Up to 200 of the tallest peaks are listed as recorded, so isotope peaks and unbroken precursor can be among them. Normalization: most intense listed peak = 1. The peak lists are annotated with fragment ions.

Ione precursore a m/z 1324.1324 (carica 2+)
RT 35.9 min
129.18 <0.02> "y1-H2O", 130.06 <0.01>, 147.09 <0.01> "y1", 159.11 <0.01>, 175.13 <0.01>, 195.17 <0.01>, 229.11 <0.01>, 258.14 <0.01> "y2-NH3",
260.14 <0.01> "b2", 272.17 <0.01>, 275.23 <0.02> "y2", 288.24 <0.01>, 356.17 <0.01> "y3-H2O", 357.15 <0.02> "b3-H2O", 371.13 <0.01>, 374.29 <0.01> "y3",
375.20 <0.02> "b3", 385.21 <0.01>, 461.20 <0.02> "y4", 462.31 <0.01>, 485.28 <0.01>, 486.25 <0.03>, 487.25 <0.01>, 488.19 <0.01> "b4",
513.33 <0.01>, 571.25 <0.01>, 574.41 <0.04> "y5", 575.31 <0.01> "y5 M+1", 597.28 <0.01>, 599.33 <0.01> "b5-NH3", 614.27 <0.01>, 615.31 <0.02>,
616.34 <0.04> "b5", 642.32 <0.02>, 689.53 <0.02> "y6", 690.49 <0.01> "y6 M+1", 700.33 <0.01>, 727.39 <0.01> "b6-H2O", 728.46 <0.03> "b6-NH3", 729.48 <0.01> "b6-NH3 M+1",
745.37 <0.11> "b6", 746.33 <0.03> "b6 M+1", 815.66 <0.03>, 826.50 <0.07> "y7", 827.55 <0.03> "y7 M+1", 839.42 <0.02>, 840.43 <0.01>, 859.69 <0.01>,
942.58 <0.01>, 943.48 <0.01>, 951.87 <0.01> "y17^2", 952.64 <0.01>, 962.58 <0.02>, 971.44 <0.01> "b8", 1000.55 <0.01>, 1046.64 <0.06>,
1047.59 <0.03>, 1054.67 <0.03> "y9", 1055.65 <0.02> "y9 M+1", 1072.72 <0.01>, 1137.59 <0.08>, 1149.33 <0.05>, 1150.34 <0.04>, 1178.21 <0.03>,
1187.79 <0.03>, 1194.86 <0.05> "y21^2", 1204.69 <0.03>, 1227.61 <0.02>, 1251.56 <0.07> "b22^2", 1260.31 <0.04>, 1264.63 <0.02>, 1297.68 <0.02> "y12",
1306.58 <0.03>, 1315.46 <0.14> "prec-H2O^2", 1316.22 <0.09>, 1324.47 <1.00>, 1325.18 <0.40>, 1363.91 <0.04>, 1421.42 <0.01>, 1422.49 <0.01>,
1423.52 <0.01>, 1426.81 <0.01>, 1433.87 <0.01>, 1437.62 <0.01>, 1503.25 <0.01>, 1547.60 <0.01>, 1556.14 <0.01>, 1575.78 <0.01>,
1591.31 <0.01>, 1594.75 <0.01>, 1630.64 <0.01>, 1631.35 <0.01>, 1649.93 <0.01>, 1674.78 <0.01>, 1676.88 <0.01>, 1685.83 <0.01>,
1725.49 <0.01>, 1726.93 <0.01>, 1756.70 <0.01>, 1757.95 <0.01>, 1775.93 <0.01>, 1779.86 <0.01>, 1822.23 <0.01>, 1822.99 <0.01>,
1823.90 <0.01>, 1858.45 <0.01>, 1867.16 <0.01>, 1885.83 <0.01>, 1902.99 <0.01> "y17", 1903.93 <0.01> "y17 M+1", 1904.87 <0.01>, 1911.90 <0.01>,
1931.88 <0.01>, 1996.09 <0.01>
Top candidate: MKDLQEPEEYSAGDLDHDLSVKK [high]
Modified residues: none | Elemental formula: C113H179N29O42S | Calculated mass: 2646.2483 Da | Precursor mass error: +0.7 ppm | From protein: Protein Shroom2 (Shroom2, A2ALU4) | Residues: 1280-1302 | Organism: Mus musculus | Neutral mass: 2646.250 Da

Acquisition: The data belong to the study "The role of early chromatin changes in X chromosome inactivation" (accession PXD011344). The specimen is from Mus musculus. Sample conditions: strain: TX1072 female embryonic stem cell line or derived clone; material: embryonic stem cell nuclear extract; extract: anti-FLAG immunoprecipitation, on-bead digest. Peptides were generated by digestion with trypsin. How were the spectra acquired? On Orbitrap Fusion, using HCD. The fragment scans are low resolution (about ±0.5 m/z).